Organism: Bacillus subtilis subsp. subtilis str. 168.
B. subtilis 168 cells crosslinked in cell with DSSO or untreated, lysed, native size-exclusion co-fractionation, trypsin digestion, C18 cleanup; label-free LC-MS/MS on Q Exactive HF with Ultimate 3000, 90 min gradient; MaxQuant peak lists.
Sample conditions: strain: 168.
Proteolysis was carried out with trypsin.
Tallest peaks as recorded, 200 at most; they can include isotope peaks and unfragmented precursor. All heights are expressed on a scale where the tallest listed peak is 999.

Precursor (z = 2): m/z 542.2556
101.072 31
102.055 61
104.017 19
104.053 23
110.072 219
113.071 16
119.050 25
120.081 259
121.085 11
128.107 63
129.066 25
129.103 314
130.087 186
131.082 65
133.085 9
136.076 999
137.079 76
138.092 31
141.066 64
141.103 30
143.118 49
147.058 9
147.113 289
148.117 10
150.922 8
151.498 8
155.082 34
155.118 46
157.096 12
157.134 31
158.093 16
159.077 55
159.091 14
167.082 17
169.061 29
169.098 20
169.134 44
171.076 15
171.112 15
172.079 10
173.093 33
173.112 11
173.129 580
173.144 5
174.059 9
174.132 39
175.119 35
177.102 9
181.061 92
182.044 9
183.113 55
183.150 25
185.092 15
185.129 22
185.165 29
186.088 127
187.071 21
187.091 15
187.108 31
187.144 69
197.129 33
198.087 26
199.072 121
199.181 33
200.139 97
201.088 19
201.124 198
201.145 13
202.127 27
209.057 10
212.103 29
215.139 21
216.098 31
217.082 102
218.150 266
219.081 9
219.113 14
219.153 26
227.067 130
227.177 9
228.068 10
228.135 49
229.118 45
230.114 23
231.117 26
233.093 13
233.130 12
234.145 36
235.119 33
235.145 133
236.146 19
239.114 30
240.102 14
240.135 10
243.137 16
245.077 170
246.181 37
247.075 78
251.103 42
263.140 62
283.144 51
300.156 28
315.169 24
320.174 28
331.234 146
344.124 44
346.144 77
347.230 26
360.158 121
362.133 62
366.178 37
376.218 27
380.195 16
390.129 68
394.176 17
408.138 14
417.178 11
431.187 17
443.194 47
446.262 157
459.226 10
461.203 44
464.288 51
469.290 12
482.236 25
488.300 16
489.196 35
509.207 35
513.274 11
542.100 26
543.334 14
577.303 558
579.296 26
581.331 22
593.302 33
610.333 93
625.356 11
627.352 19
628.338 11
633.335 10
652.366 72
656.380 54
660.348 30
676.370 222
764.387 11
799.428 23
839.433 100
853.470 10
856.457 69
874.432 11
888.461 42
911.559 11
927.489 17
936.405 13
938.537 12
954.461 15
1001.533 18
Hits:
1. EDYVMDIAK, near certain, 99%
Formula: C47H74N10O17S | Bonds covered: 8 of 8 | Taxon: Bacillus subtilis | Observed mass: 1082.497 Da | Residues whose order the peaks leave open: none
Interpreted peaks:
- 102.055: a1
- 104.053: Imm-M
- 129.103: y1-H2O
- 130.087: y1-NH3
- 136.076: Imm-Y
- 137.079: Imm-Y M+1
- 147.113: y1
- 148.117: y1 M+1
- 157.134: internal IA-CO
- 185.129: internal IA
- 200.139: y2-H2O
- 201.124: y2-NH3
- 201.145: y2-H2O M+1
- 202.127: y2-NH3 M+1
- 217.082: a2
- 218.150: y2
- 219.081: internal MD-CO
- 219.153: y2 M+1
- 227.067: b2-H2O
- 228.068: b2-H2O M+1
- 229.118: internal DI
- 231.117: internal VM
- 235.145: internal YV-CO
- 236.146: internal YV-CO M+1
- 245.077: b2
- 247.075: internal MD
- 263.140: internal YV
- 300.156: internal DIA
- 331.234: y3
- 346.144: internal VMD
- 360.158: internal MDI
- 390.129: b3-H2O
- 408.138: b3
- 446.262: y4
- 459.226: internal VMDI
- 489.196: b4-H2O
- 509.207: internal DYVM
- 577.303: y5
- 676.370: y6
- 839.433: y7
- 954.461: y8